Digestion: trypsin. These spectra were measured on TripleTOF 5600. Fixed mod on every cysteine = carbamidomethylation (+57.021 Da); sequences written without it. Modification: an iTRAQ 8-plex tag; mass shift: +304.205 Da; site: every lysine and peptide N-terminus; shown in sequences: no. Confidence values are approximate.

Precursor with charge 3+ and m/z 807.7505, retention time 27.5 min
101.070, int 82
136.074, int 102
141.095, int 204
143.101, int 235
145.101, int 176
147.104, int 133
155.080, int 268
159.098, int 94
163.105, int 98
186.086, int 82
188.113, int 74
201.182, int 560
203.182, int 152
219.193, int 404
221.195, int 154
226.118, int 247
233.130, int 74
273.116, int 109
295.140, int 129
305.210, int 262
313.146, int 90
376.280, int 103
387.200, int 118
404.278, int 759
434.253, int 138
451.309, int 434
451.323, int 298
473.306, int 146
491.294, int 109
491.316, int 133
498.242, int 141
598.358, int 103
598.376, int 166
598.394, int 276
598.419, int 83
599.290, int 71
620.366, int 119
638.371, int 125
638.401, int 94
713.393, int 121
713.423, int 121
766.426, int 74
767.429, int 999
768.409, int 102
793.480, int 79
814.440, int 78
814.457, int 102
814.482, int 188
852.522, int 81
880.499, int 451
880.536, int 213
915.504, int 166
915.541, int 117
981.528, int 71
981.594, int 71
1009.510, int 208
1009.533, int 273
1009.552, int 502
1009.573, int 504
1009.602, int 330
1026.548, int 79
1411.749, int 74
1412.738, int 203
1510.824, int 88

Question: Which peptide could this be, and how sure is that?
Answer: VSFELEPGASGQTTDFK
Estimated probability: 0.99

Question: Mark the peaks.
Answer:
226.118,int PGA
376.280,a1
404.278,b1
451.323,y1
473.306,b2-H2O
491.316,b2
598.394,y2
620.366,b3-H2O
638.371,b3
713.423,y3
767.429,b4
814.457,y4
852.522,a5
880.499,b5
915.504,y5
1009.510,y16(2+)
1009.552,b6
1026.548,y6-NH3
1412.738,y11